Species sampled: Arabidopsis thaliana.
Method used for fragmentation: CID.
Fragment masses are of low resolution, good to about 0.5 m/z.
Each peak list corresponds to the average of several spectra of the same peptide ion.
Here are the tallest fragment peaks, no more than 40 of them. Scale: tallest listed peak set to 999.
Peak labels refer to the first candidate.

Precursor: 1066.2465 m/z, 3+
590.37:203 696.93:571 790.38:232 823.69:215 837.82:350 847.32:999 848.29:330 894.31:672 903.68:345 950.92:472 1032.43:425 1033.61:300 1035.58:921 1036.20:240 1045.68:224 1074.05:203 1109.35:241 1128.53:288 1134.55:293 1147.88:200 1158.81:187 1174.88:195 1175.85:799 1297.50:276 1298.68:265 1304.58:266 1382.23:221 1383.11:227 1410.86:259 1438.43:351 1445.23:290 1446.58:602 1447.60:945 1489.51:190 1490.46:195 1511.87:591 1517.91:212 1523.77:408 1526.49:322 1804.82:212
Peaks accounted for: {"y4": 590.37, "y7": 847.32, "y10": 1134.55, "y11": 1297.50, "y12": 1410.86, "y13": 1523.77, "y16": 1804.82, "y18^2": 1147.88, "y22^2": 1382.23, "b4": 790.38, "b5": 903.68, "b10^2": 837.82, "b11^2": 894.31, "b12^2": 950.92, "b13^2": 1032.43, "b16^2": 1175.85, "b19^2": 1304.58, "b22^2": 1511.87, "b15-H2O^2": 1109.35, "b21-H2O^2": 1445.23, "b7^2 or y12-H2O^2": 696.93, "y7 isotope": 848.29, "y11 isotope": 1298.68}
Leading candidate: [+304.2054]-EGWIIGK[+304.2054]PAILLYTADAGENWDR
Assignment confidence: 99%
Alternative assignments: nothing close
Modified residues: an iTRAQ 8-plex tag on the N-terminus and an iTRAQ 8-plex tag on K7; Monoisotopic mass: 3195.7178 Da; Protein match: Photosystem II stability/assembly factor HCF136, chloroplastic (HCF136, O82660); Location: 156-178; Protein's organism: Arabidopsis thaliana